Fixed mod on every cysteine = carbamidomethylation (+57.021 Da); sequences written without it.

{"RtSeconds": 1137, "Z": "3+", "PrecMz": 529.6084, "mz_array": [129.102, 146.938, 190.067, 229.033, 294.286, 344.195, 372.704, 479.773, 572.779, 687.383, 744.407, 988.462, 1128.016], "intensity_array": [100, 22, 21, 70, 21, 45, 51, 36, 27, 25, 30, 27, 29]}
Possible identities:
#1 KVSQGVEDGPDTKRA | probable
Modifications: none
Chemical formula: C65H111N21O25
Error: -1.7 ppm
Explained intensity: 41%
Bonds covered: 4 of 14
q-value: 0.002
Protein: SUMO-activating enzyme subunit 1 (SAE1, Q9UBE0)
Position in protein: 183-197
Observed mass: 1585.803 Da
Fragment ions: 372.704 = y7^2, 344.195 = y6^2, 744.407 = y7, 572.779 = y11^2, 988.462 = y9, 687.383 = y6

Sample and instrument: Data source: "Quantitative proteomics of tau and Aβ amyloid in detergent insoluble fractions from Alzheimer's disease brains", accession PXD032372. Organism(s): Homo sapiens. Experimental condition: material: frontal cortex; clinical group: Alzheimer's disease. The protease here was Lys-N. These are HCD spectra acquired on Orbitrap Eclipse.